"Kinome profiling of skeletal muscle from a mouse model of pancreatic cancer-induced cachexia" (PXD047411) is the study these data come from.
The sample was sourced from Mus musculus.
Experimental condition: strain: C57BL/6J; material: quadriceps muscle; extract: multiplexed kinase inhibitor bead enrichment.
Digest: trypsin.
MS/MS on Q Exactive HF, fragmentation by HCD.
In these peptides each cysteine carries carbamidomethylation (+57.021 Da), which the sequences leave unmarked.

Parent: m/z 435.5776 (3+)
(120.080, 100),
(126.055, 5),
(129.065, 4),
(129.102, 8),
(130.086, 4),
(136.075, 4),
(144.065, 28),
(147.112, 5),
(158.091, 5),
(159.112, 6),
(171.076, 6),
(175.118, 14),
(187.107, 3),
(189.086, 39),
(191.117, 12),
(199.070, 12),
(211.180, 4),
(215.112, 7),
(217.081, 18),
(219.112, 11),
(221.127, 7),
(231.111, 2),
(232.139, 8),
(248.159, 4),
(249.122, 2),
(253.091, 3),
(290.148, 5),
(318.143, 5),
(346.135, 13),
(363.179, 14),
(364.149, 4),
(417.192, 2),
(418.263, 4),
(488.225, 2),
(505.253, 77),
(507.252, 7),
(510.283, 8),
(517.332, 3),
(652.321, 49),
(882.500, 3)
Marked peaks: y1-H2O (129.102), y1-NH3 (130.086), y1 (147.112), a2 (159.112), b2 (187.107), y2 (248.159), y4 (418.263), y9++ (510.283), y5 (517.332), y8 (882.500)
Proposed sequence: VSVHDLHVGITK
Probability: 90%
Mods: none
Monoisotopic mass: 1303.7248 Da
Precursor error: -10.6 ppm
Backbone bonds with an ion: 7 of 11
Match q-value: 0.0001
From protein: Obscurin (Obscn, A2AAJ9)
Position in protein: 3161-3172
Observed mass: 1303.711 Da